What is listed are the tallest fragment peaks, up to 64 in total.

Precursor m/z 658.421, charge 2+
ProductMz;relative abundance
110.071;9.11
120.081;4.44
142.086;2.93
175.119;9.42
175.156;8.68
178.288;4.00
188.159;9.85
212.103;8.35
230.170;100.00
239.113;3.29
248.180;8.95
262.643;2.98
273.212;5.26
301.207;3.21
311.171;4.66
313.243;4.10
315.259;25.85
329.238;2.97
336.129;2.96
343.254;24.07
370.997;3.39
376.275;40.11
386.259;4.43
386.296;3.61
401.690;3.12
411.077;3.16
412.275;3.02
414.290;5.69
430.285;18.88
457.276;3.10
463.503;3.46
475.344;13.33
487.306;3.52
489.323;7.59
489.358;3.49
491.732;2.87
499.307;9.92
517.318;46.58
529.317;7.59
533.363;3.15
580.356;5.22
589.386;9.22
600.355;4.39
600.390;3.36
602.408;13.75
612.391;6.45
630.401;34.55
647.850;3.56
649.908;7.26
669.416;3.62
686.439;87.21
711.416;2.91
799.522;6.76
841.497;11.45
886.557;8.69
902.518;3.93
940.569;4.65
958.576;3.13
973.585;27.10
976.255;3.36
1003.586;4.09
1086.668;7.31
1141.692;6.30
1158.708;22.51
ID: (tmt)-ISSLPNVK(tmt) [near certain]
PTMs: a TMT 6/10/11-plex tag on the N-terminus and a TMT 6/10/11-plex tag on K8 | Molecular formula: C54[13C]8H108N12[15N]2O16 | Monoisotopic mass: 1314.8277 Da | Explained intensity: 72% | Precursor neutral mass: 1314.827 Da | Residues whose order the peaks leave open: none
Annotated peaks: 376.28 [y1 +K(tmt)]; 475.34 [y2 +V]; 589.39 [y3 +N]; 686.44 [y4 +P]; 799.52 [y5 +L]; 886.56 [y6 +S]; 973.59 [y7 +S]; 343.25 [b1 +(tmt)-I]; 430.29 [b2 +S]; 517.32 [b3 +S]; 630.40 [b4 +L]; 841.50 [b6 +PN]; 940.57 [b7 +V]; 669.42 [y4-NH3]; 412.28 [b2-H2O]; 499.31 [b3-H2O]; 612.39 [b4-H2O]; 315.26 [a1]; 489.32 [a3]; 602.41 [a4]; 649.91 [precursor-NH3(2+)]; 212.10 [internal-PN]; 311.17 [internal-PNV]; 230.17 [whole tag]

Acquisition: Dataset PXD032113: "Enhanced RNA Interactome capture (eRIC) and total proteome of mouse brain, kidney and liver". The sample was taken from Mus musculus. Ex vivo enhanced RNA interactome capture (eRIC) was used to define the RNA-bound proteomes of mouse brain, kidney and liver, comparing UV-crosslinked organ cryosections with non-crosslinked controls and with the total proteome input. Experimental condition: strain: C57BL/6J; genotype: wild type. Proteolysis: trypsin. Source instrument: Orbitrap Fusion Lumos.